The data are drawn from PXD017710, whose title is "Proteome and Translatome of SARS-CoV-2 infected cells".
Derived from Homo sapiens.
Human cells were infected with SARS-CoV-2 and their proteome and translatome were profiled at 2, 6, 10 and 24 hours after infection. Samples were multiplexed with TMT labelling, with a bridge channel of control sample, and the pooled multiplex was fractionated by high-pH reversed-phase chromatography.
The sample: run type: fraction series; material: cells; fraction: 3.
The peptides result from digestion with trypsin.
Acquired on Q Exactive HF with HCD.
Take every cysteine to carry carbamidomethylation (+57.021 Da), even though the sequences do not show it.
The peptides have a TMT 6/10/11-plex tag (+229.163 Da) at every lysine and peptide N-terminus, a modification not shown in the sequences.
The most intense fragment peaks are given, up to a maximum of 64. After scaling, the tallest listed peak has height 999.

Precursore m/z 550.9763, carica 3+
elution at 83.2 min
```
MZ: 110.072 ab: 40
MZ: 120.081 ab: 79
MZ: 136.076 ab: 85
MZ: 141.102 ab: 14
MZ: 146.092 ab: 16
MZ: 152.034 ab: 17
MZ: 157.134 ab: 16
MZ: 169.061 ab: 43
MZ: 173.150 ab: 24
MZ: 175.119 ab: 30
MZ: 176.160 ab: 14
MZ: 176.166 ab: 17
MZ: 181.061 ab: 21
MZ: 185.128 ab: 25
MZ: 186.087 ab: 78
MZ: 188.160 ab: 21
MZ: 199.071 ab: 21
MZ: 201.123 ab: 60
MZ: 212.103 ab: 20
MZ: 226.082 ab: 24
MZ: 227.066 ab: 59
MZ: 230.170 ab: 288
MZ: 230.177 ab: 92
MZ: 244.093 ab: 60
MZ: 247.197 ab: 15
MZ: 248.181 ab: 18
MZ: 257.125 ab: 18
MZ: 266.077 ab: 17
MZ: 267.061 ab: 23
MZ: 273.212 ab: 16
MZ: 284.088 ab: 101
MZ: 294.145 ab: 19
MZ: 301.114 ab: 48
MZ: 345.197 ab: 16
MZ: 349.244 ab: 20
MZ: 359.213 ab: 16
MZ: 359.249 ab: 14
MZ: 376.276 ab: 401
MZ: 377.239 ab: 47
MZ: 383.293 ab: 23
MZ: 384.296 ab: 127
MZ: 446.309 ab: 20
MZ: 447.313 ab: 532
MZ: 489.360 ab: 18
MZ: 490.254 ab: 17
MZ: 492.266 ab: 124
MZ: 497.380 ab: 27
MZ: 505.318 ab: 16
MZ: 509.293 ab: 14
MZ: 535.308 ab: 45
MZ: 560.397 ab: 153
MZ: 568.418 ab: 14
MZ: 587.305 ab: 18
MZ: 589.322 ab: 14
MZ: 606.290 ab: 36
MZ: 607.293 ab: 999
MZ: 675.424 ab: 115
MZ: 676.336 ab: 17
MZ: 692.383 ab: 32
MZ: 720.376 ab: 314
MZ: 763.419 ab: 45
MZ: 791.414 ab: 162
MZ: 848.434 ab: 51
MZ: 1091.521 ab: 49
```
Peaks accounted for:
ion	m/z
imm F	120.08
internal IA-CO	157.13
internal IA	185.13
internal GQ	186.09
cleaved tag	230.17
internal QD	244.09
internal AGQ	257.13
internal GQD	301.11
a1	349.24
y1-NH3	359.25
y1	376.28
b1	377.24
y2	447.31
b2	492.27
y3	560.40
b3	607.29
y4	675.42
a4	692.38
b4	720.38
a5	763.42
b5	791.41
b6	848.43
b8	1091.52
Sequence: FDDIAGQDLAK - 0.99
Elemental formula: C68[13C]8H121N15[15N]2O23; Calculated mass: 1649.9030 Da; Precursor mass error: +2.4 ppm; Matched intensity: 74%; Backbone bonds with an ion: 10 of 10; Species: Homo sapiens; Residues the ladder does not order: none